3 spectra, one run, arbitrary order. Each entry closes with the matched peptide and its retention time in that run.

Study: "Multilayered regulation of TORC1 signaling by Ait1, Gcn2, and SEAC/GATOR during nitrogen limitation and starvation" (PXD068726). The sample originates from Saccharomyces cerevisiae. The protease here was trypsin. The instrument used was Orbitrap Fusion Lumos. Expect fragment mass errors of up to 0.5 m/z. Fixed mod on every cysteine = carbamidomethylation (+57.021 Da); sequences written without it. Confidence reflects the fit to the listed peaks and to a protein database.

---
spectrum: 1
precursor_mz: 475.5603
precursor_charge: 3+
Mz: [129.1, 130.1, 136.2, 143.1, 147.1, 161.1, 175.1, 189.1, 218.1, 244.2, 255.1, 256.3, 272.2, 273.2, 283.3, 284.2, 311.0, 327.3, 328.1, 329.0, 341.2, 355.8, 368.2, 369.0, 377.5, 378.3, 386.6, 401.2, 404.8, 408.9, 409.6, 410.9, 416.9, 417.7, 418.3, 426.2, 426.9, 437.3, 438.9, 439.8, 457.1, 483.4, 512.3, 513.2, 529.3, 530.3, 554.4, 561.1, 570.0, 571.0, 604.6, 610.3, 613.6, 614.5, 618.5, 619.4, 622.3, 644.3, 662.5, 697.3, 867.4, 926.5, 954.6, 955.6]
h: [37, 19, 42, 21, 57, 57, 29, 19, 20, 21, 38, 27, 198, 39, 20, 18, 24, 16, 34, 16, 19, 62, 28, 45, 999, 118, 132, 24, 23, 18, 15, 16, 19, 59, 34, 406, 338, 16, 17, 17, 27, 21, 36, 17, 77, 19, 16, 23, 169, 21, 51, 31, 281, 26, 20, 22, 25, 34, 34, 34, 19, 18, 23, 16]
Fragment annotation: y1 175.1, y2 272.2, y3 401.2, y4 529.3, y5 644.3, y11++ 662.5, y2-NH3 255.1, y10-H3PO4++ 570.0, y11-H3PO4++ 613.6, b9-H3PO4 926.5, a2 161.1, a3 218.1, y4 M+1 530.3
Proposed sequence: TSGRLS[+79.9663]VDQEPR, 0.95
Retention time: 59.3 min

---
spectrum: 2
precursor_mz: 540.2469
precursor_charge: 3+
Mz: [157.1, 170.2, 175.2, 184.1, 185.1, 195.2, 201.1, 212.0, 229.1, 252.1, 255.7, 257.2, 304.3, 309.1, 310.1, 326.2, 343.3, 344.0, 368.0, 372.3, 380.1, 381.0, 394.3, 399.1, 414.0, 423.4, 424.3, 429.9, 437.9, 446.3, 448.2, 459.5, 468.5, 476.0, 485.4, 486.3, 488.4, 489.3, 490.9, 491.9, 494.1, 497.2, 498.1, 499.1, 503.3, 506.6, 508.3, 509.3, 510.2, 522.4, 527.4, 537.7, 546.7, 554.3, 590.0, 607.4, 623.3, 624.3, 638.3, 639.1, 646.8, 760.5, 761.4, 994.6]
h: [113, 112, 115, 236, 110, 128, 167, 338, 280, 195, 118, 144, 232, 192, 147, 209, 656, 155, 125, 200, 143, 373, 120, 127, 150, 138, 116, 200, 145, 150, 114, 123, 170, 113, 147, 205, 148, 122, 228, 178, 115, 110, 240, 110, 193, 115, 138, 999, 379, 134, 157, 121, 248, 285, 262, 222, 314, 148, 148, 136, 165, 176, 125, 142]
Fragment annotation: y1 175.2, y3 343.3, y4 510.2, y5 607.4, y5++ 304.3, y7++ 429.9, y8++ 503.3, b2 229.1, y6-H3PO4 623.3, y10-H3PO4++ 554.3, b2-NH3 212.0, b7-H2O++ 372.3, a2 201.1, b3-NH3 or y3-NH3 326.2, y7-H3PO4++ or b7++ 381.0, y5-H3PO4 or b5-H2O 509.3, b11-H3PO4++ or y11-H3PO4++ 590.0, y9-H3PO4 or b9-H2O 994.6, y6-H3PO4 M+1 624.3
Proposed sequence: NNNALSFHNPS[+79.9663]PAR, 0.99
Retention time: 71.3 min

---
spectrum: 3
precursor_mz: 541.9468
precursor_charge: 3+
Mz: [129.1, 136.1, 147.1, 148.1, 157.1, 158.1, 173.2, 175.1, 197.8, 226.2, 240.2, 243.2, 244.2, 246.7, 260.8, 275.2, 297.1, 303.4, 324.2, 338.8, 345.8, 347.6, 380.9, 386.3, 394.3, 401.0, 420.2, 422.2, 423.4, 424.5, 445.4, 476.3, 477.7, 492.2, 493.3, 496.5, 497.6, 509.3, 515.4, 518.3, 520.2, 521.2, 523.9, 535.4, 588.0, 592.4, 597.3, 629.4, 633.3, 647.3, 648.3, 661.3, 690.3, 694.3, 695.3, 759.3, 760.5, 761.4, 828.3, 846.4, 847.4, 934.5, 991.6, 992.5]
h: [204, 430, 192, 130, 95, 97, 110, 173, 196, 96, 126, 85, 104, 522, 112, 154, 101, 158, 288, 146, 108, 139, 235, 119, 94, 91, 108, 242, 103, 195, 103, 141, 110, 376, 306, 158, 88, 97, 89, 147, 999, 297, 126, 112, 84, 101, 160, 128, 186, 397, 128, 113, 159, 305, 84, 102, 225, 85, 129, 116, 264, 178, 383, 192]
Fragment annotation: y1 147.1, y2 275.2, y4 518.3, y5 647.3, y6 760.5, y7 847.4, y7++ 424.5, y8 934.5, y9 991.6, y9++ 496.5, b4 520.2, b4++ 260.8, b5 633.3, b6 690.3, b6++ 345.8, y3-H2O 386.3, y5-H2O 629.4, b2-H3PO4 226.2, b4-H3PO4 422.2, b5-H3PO4 535.4, b6-H3PO4 592.4, b8-H2O 846.4, a4 492.2, a1 or y1-H2O 129.1, b2 or y5++ 324.2, precursor-H3PO4+++ 509.3, b4 M+1 521.2, y5 M+1 648.3, y6 M+1 761.4, y9 M+1 992.5
Proposed sequence: RS[+79.9663]PVIGSSLENEKK, 0.99
Retention time: 56.1 min